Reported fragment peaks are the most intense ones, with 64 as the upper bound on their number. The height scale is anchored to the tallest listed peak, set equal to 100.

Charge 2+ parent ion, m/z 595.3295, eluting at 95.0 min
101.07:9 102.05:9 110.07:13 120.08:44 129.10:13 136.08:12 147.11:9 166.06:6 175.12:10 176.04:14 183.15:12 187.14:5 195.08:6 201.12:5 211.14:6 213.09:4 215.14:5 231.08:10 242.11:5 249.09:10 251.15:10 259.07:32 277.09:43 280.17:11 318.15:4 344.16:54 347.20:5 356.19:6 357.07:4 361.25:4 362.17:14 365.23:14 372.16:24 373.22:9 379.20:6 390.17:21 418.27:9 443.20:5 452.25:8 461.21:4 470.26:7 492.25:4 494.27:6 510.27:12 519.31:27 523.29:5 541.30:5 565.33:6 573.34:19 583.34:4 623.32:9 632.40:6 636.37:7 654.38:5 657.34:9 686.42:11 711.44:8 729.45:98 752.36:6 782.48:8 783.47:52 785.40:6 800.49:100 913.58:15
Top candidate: (+27.99)-M(+15.99)TIAPITGTIK [probable]
Modified residues: formylation on the N-terminus and oxidation on M1 | Formula: C52H92N12O17S | Monoisotopic mass: 1188.6424 Da | Mass error: +1.7 ppm | Intensity explained: 56% | Taxon: Saccharomyces cerevisiae | Neutral mass: 1188.644 Da | Residues whose order the peaks leave open: T9-I10
Fragment annotation:
- y1, 147.11
- y3, 361.25
- y4, 418.27
- y5, 519.31
- y6, 632.40
- y7, 729.45
- y7(2+), 365.23
- y8, 800.49
- y9, 913.58
- b1, 176.04
- b2, 277.09
- b3, 390.17
- b4, 461.21
- y1-H2O, 129.10
- y7-H2O, 711.44
- y8-H2O, 782.48
- b2-CH4SO, 213.09
- b2-H2O, 259.07
- b3-H2O, 372.16
- b4-H2O, 443.20
- a2, 249.09
- a3, 362.17
- int(PI-CO), 183.15
- int(TI-CO), 187.14
- int(PI), 211.14
- int(TI), 215.14
- int(PITGT), 470.26
- int(PITGTI), 583.34

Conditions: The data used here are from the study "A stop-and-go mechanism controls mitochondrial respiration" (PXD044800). Species sampled: Saccharomyces cerevisiae. Enzyme: trypsin. These spectra were measured on Orbitrap Exploris 480.